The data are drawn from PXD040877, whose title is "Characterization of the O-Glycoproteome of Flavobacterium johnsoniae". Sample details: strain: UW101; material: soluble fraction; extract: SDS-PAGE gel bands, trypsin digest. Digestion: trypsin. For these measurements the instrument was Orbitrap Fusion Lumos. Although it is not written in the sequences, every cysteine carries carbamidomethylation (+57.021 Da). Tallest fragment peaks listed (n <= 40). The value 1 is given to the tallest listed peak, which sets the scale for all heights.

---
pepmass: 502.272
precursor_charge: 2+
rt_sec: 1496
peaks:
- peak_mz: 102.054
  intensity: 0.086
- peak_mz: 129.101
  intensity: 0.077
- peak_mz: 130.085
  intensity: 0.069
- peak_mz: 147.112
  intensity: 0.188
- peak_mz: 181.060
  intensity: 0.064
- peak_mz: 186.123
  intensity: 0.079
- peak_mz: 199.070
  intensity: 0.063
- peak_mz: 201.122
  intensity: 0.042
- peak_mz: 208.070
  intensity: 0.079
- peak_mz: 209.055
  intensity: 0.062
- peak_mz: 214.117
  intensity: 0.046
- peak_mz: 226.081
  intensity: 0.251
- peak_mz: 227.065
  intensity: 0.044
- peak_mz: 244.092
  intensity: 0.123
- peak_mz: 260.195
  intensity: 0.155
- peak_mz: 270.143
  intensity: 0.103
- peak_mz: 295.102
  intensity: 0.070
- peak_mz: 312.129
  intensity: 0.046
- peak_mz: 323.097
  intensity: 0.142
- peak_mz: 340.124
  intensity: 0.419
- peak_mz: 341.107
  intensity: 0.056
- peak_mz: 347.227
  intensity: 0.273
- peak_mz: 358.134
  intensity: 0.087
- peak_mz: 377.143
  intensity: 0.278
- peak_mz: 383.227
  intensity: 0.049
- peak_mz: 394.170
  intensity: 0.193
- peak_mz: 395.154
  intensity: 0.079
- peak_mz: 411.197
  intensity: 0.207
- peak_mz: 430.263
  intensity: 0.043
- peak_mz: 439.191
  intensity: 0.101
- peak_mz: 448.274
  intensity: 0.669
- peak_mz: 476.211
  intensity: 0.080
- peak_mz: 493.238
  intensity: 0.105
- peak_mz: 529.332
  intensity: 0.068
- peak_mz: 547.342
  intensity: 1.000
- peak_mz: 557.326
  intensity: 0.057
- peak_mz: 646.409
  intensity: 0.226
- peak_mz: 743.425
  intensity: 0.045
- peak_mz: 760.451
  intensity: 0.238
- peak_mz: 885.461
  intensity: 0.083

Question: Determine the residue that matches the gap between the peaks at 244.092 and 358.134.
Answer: Gap: 114.042 | Match: asparagine (N) | Residue mass: 114.043

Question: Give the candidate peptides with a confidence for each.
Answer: {"ENNVVTSLK": "confident, 99%"}

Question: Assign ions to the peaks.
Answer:
147.11,y1
260.20,y2
347.23,y3
448.27,y4
547.34,y5
646.41,y6
760.45,y7
244.09,b2
358.13,b3
129.10,y1-H2O
130.09,y1-NH3
430.26,y4-H2O
529.33,y5-H2O
743.43,y7-NH3
226.08,b2-H2O
227.07,b2-NH3
340.12,b3-H2O
341.11,b3-NH3
439.19,b4-H2O
102.05,a1
186.12,internal-NV-CO
201.12,internal-VT
214.12,internal-NV

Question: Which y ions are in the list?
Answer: y1, y2, y3, y4, y5, y6 and y7.

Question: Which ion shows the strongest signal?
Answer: Assignment for m/z 547.342: y5, i.e. the last 5 residues (VTSLK), charge 1+.